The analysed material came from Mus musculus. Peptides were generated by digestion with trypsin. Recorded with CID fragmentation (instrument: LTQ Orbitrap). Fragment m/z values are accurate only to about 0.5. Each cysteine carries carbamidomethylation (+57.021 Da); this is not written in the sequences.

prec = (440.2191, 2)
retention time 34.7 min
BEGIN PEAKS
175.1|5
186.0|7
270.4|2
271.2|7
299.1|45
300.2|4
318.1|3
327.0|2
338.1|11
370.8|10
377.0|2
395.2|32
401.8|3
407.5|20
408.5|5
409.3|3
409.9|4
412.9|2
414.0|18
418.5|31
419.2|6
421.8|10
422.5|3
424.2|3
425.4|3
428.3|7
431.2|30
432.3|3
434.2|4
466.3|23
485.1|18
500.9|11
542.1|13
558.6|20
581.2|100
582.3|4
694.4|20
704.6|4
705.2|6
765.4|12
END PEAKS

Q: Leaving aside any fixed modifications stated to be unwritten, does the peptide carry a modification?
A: Yes, the following: carbamylation on the N-terminus.

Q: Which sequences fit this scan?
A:
1) (+43.01)-AAIDAGYR, 0.90

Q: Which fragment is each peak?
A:
175.1 y1
338.1 y2
395.2 y3
466.3 y4
581.2 y5
694.4 y6
765.4 y7
186.0 b2
299.1 b3
414.0 b4
485.1 b5
542.1 b6
705.2 b7
377.0 y3-H2O
271.2 a3
431.2 p-H2O(2+)
582.3 y5 iso1

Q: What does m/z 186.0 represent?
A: The signal at m/z 186.0 corresponds to b2, namely the first 2 residues (AA), charge 1+.

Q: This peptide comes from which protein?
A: Aldo-keto reductase family 1 member B7 (Akr1b7, P21300), residues 34 to 41 (other genes whose proteins hold it: 1).

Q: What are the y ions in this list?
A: y1, y2, y3, y4, y5, y6 and y7.

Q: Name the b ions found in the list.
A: b2, b3, b4, b5, b6 and b7.